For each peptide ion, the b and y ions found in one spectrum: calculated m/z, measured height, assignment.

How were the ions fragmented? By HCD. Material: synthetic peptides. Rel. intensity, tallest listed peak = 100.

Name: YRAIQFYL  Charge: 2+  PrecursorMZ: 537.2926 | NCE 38
-----
m/z 132.102 relInt 42 ion y1
m/z 295.165 relInt 23 ion y2
m/z 316.679 relInt 5 ion b5²⁺
m/z 320.172 relInt 9 ion b2
m/z 390.214 relInt 3 ion b6²⁺
m/z 391.209 relInt 13 ion b3
m/z 504.293 relInt 33 ion b4
m/z 632.352 relInt 100 ion b5
m/z 779.420 relInt 61 ion b6
m/z 942.483 relInt 10 ion b7
-----

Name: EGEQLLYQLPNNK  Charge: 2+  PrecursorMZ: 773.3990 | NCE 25
-----
m/z 147.113 relInt 3 ion y1
m/z 187.071 relInt 3 ion b2
m/z 261.156 relInt 5 ion y2
m/z 316.114 relInt 6 ion b3
m/z 375.199 relInt 4 ion y3
m/z 444.173 relInt 10 ion b4
m/z 472.251 relInt 100 ion y4
m/z 557.257 relInt 20 ion b5
m/z 585.336 relInt 31 ion y5
m/z 615.846 relInt 3 ion y10²⁺
m/z 670.341 relInt 17 ion b6
m/z 713.394 relInt 26 ion y6
m/z 833.404 relInt 8 ion b7
m/z 876.457 relInt 79 ion y7
m/z 961.463 relInt 10 ion b8
m/z 989.541 relInt 56 ion y8
m/z 1074.547 relInt 15 ion b9
m/z 1102.625 relInt 23 ion y9
m/z 1230.684 relInt 5 ion y10
-----

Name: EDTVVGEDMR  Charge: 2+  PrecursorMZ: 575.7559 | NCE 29
-----
m/z 175.119 relInt 5 ion y1
m/z 245.077 relInt 12 ion b2
m/z 306.159 relInt 31 ion y2
m/z 346.124 relInt 18 ion b3
m/z 421.186 relInt 5 ion y3
m/z 445.193 relInt 9 ion b4
m/z 550.229 relInt 6 ion y4
m/z 607.250 relInt 93 ion y5
m/z 706.319 relInt 100 ion y6
m/z 805.387 relInt 17 ion y7
m/z 906.435 relInt 14 ion y8
m/z 1021.462 relInt 2 ion y9
-----

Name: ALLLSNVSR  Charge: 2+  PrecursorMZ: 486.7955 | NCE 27
-----
m/z 175.119 relInt 3 ion y1
m/z 185.128 relInt 64 ion b2
m/z 262.151 relInt 5 ion y2
m/z 298.213 relInt 46 ion b3
m/z 338.193 relInt 2 ion y6²⁺
m/z 361.219 relInt 3 ion y3
m/z 394.735 relInt 14 ion y7²⁺
m/z 411.297 relInt 4 ion b4
m/z 451.277 relInt 2 ion y8²⁺
m/z 475.262 relInt 12 ion y4
m/z 562.294 relInt 100 ion y5
m/z 675.378 relInt 80 ion y6
m/z 788.462 relInt 62 ion y7
-----

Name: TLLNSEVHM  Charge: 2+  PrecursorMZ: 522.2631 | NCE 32
-----
m/z 150.058 relInt 3 ion y1
m/z 215.139 relInt 83 ion b2
m/z 287.117 relInt 93 ion y2
m/z 328.223 relInt 5 ion b3
m/z 386.186 relInt 20 ion y3
m/z 415.197 relInt 3 ion y7²⁺
m/z 515.228 relInt 5 ion y4
m/z 602.260 relInt 25 ion y5
m/z 716.303 relInt 58 ion y6
m/z 829.387 relInt 100 ion y7
m/z 942.471 relInt 4 ion y8
-----

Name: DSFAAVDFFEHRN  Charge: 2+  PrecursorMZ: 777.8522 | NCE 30
-----
m/z 133.061 relInt 1 ion y1
m/z 203.066 relInt 8 ion b2
m/z 289.162 relInt 13 ion y2
m/z 350.135 relInt 46 ion b3
m/z 421.172 relInt 56 ion b4
m/z 425.204 relInt 4 ion y6²⁺
m/z 426.221 relInt 35 ion y3
m/z 482.717 relInt 6 ion y7²⁺
m/z 492.209 relInt 45 ion b5
m/z 532.251 relInt 11 ion y8²⁺
m/z 555.263 relInt 21 ion y4
m/z 567.770 relInt 26 ion y9²⁺
m/z 591.277 relInt 8 ion b6
m/z 603.289 relInt 20 ion y10²⁺
m/z 676.823 relInt 17 ion y11²⁺
m/z 702.332 relInt 27 ion y5
m/z 706.304 relInt 3 ion b7
m/z 711.826 relInt 7 ion b12²⁺
m/z 720.339 relInt 8 ion y12²⁺
m/z 849.400 relInt 50 ion y6
m/z 853.373 relInt 2 ion b8
m/z 964.427 relInt 100 ion y7
m/z 1063.496 relInt 61 ion y8
m/z 1134.533 relInt 59 ion y9
m/z 1205.570 relInt 28 ion y10
m/z 1266.543 relInt 1 ion b11
m/z 1352.638 relInt 2 ion y11
-----

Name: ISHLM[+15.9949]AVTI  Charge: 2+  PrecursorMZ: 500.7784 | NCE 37
-----
m/z 132.102 relInt 77 ion y1
m/z 201.123 relInt 13 ion b2
m/z 233.150 relInt 100 ion y2
m/z 299.655 relInt 13 ion b5²⁺
m/z 335.173 relInt 12 ion b6²⁺
m/z 338.182 relInt 70 ion b3
m/z 435.231 relInt 3 ion b8²⁺
m/z 451.266 relInt 37 ion b4
m/z 598.302 relInt 61 ion b5
m/z 669.339 relInt 73 ion b6
m/z 768.407 relInt 15 ion b7
m/z 869.455 relInt 2 ion b8
-----